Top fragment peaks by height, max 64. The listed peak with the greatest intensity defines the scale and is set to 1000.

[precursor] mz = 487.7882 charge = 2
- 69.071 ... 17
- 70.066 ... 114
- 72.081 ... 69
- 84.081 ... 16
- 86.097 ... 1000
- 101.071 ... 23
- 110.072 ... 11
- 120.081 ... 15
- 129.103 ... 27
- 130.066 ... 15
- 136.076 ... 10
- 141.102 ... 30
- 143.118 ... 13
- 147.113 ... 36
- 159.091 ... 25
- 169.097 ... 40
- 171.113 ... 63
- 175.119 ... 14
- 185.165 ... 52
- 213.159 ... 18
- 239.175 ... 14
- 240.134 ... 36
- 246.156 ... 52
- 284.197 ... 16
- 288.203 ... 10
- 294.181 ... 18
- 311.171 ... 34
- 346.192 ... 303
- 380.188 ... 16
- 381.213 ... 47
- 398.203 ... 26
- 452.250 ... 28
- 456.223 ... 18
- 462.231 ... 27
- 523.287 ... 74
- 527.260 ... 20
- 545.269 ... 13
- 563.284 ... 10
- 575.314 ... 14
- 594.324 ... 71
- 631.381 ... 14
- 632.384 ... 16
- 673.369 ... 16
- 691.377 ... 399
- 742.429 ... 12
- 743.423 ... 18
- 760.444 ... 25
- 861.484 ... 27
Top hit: LGIPAAASFK [very strong]
Molecular formula: C46H75N11O12
Error: +2.2 ppm
Bond coverage: 9 of 9
Source protein: Bifunctional purine biosynthesis protein ATIC (ATIC, P31939)
Residues: 257-266
Species: Homo sapiens
Order taken from the database: none
Ions assigned: 147.113 (y1) | 294.181 (y2) | 381.213 (y3) | 452.250 (y4) | 523.287 (y5) | 594.324 (y6) | 691.377 (y7) | 346.192 (y7^2) | 861.484 (y9) | 171.113 (b2) | 284.197 (b3) | 129.103 (y1-H2O) | 673.369 (y7-H2O) | 143.118 (a2) | 141.102 (int(PA-CO)) | 169.097 (int(PA)) | 240.134 (int(PAA)) | 311.171 (int(PAAA)) | 398.203 (int(PAAAS)) | 545.269 (int(PAAASF)) | 70.066 (Imm-P) | 84.081 (Imm-K-NH3) | 86.097 (Imm-L/I) | 120.081 (Imm-F)

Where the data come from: The material is from Homo sapiens. Frag. method: HCD.